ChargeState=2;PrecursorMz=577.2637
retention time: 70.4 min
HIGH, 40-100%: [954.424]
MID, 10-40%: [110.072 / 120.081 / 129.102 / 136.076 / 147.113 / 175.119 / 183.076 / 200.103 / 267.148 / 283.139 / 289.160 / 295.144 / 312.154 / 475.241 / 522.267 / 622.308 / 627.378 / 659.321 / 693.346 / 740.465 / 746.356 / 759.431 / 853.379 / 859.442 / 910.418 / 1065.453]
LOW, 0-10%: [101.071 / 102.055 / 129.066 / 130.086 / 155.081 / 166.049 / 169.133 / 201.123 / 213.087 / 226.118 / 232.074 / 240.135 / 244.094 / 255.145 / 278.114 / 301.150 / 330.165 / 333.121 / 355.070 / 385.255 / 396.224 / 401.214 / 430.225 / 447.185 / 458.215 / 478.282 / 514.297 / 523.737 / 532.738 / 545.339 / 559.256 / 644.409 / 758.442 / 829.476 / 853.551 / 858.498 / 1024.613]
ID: AQTC[+57.0215]AFWNR
Confidence: 0.99
Mods: carbamidomethylation on C4
Formula: C50H72N16O14S
Calculated mass: 1152.5135 Da
Mass error: -0.5 ppm
Share of listed intensity explained: 47%
Species: Mus musculus
Precursor neutral mass: 1152.513 Da
Fragment annotation:
mz,ion
101.071,Q immonium
120.081,F immonium
175.119,y1
183.076,b2-NH3
200.103,b2
232.074,int C[+57.0215]A
283.139,b3-H2O
289.160,y2
301.150,b3
333.121,int TC[+57.0215]A
458.215,y3-NH3
475.241,y3
532.738,y8-H2O++
622.308,y4
693.346,y5
853.379,y6
954.424,y7
1065.453,y8-NH3

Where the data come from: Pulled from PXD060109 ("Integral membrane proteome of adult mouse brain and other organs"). The sample was sourced from Mus musculus. The sample: genotype: wild type; material: forebrain; extract: integral membrane fraction (carbonate-extracted); time: adult. Digest: trypsin.